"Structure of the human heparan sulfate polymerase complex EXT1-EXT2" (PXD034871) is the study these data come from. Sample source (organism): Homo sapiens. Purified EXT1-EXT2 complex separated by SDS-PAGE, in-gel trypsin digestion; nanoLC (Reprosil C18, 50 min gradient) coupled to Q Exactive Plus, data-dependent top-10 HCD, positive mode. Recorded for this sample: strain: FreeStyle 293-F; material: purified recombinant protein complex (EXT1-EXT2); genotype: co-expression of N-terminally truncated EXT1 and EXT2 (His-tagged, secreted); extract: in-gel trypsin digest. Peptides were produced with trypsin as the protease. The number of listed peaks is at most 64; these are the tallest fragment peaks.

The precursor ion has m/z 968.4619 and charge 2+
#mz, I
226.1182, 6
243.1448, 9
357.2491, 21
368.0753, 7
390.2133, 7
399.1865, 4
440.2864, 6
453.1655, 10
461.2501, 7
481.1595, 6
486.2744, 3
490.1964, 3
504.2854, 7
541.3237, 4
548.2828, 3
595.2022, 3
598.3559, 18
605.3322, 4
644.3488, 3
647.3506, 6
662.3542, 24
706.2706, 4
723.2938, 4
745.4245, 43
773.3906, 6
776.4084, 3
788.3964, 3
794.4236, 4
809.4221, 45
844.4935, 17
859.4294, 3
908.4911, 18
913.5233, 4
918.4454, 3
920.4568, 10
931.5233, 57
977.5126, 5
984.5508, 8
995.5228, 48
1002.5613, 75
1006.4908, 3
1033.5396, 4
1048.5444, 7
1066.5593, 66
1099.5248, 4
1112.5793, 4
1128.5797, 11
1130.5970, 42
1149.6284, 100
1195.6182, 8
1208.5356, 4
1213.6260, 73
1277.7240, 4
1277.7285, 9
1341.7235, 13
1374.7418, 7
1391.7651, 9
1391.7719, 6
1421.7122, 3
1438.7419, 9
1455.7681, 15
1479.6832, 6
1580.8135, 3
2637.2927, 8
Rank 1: SEC(triox)INKFASVFGTM(ox)PLK - 0.85
Modified residues: trioxidation on C3 and oxidation on M14; Error: -1.3 ppm; Cleavages seen: 12 of 16; Source protein: Exostosin-2 (EXT2, Q93063); Protein's organism: Homo sapiens; Neutral mass: 1934.909 Da; Residues whose order the peaks leave open: S1-C3, P15-K17
Peak labels:
mz,ion
1149.63,y11-CH4SO
1002.56,y10-CH4SO
1213.63,y11
1066.56,y10
931.52,y9-CH4SO
995.52,y9
809.42,y7
745.42,y7-CH4SO
662.35,y6
357.25,y3
908.49,y8
598.36,y6-CH4SO
844.49,y8-CH4SO
1455.77,y13
1341.72,y12
453.17,a4
1391.77,y13-CH4SO
1438.74,y13-NH3
243.14,internal NK
1195.62,y11-H2O
461.25,internal NKFA
504.29,y4
1048.54,y10-H2O
368.08,b3
390.21,internal NKF
481.16,b4
440.29,y4-CH4SO
977.51,y9-H2O
605.33,y5
706.27,b6-NH3
723.29,b6
1277.72,y12-CH4SO
595.20,b5
776.41,y14-NH3++
486.27,y4-H2O
644.35,y6-H2O